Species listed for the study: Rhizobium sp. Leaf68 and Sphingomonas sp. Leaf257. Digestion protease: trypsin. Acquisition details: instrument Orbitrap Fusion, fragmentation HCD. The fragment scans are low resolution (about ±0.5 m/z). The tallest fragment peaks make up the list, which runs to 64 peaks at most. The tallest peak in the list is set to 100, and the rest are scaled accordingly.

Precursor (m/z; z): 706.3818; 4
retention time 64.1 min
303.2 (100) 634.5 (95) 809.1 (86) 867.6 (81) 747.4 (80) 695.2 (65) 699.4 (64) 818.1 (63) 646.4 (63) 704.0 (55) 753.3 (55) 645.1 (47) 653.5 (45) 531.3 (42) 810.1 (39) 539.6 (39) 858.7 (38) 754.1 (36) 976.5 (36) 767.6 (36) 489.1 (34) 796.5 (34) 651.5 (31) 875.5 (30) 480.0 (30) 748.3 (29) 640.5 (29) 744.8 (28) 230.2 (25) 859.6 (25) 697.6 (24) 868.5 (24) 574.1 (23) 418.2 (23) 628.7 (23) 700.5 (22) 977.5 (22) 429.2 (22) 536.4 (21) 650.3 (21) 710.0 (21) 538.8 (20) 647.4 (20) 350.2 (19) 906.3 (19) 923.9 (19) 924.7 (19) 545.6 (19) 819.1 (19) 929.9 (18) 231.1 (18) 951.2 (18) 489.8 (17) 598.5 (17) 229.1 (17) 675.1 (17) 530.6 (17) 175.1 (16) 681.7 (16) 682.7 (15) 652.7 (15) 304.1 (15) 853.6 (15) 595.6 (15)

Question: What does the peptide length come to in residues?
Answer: Residues: 25.

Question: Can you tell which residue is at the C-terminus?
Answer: It is arginine (R).

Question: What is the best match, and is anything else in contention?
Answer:
* LDPNVRKPTAIVNDTVLTQTDIDQR (confident)

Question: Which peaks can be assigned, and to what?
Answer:
175.1,y1
303.2,y2
418.2,y3
531.3,y4
646.4,y5
747.4,y6
875.5,y7
976.5,y8
229.1,b2
710.0,b13^2
767.6,b14^2
818.1,b15^2
867.6,b16^2
923.9,b17^2
647.4,y5 M+1
748.3,y6 M+1
977.5,y8 M+1

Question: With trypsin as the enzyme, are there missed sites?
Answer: 1 left uncut: after R6.

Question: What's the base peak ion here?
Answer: The peak at m/z 303.2 is y2: the last 2 residues (QR), charge 1+.

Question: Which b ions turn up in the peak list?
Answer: b2, b13, b14, b15, b16 and b17.

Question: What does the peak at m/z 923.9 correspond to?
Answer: You are looking at b17^2 at m/z 923.9, which corresponds to the first 17 residues (LDPNVRKPTAIVNDTVL), charge 2+.